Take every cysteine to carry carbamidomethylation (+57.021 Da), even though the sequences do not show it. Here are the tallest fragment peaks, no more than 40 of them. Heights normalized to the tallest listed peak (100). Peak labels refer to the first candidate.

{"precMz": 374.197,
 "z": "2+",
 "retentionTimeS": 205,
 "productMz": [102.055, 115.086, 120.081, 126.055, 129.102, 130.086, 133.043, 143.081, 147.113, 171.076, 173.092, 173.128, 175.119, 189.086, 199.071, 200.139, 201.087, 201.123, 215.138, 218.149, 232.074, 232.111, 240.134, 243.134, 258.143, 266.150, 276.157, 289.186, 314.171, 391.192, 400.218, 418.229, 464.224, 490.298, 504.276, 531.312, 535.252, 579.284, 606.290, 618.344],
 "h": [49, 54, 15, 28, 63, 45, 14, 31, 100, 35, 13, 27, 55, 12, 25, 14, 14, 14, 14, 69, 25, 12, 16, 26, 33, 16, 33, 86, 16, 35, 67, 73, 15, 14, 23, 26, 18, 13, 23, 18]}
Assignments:
147.113,y1
218.149,y2
289.186,y3
418.229,y4
531.312,y5
618.344,y6
129.102,y1-H2O
130.086,y1-NH3
200.139,y2-H2O
201.123,y2-NH3
400.218,y4-H2O
199.071,b2-H2O
102.055,a1
189.086,a2
115.086,internal AA-CO
143.081,internal AA
173.092,internal EA-CO
201.087,internal EA
215.138,internal LE-CO
243.134,internal LE
314.171,internal LEA
Candidate: ESLEAAK
Match confidence: 0.99
Lower-ranked matches: n/a
Share of listed intensity explained: 65%
Bonds covered: 6 of 6
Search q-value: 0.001
Measured neutral mass: 746.379 Da

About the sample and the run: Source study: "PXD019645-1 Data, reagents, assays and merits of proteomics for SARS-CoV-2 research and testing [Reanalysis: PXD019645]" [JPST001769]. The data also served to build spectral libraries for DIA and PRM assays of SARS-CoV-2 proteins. For digestion, trypsin was used. The instrument was Orbitrap Fusion Lumos.